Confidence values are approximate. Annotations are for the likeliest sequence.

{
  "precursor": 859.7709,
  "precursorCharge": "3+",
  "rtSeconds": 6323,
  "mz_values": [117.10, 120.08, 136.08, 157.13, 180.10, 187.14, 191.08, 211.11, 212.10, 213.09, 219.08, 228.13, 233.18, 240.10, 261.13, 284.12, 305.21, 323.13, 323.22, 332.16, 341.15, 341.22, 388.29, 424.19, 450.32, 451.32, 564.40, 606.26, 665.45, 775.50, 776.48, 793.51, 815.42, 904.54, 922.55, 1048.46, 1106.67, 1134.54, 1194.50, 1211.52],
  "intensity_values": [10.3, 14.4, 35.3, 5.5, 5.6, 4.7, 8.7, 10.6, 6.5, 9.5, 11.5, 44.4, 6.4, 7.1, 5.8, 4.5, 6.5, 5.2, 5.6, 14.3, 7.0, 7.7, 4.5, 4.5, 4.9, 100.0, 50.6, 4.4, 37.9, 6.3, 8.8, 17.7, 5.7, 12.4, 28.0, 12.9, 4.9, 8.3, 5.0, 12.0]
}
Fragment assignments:
y1 +K[TMTpro]: 451.32
y2 +I: 564.40
y3 +T: 665.45
y4 +Q: 793.51
y5 +E: 922.55
y7 +AI: 1106.67
b2 +VQ: 228.13
b3 +L: 341.22
b9: 1048.46
b10 +Y: 1211.52
y4-H2O: 775.50
y4-NH3: 776.48
y5-H2O: 904.54
b2-NH3: 211.11
b10-NH3: 1194.50
M[Oxidation]A-CO internal: 191.08
M[Oxidation]A internal: 219.08
IM[Oxidation] internal: 261.13
IM[Oxidation]A internal: 332.16
YIM[Oxidation] internal: 424.19
F immonium: 120.08
Y immonium: 136.08
tag ion: 305.21
Ranked matches:
1) VQLSNDFDEYIM[Oxidation]AIEQTIK[TMTpro]	99%
Molecular formula: C108[13C]7H182N24[15N]2O38S; Precursor error: -3.7 ppm; Matched intensity: 81%; Backbone bonds with an ion: 10 of 18; Order taken from the database: V1-Q2, S4-E9, I11-M12, A13-I14

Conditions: The specimen is from Homo sapiens. Proteolytic enzyme: trypsin. MS instrument: Orbitrap Exploris 480 | fragmentation: HCD.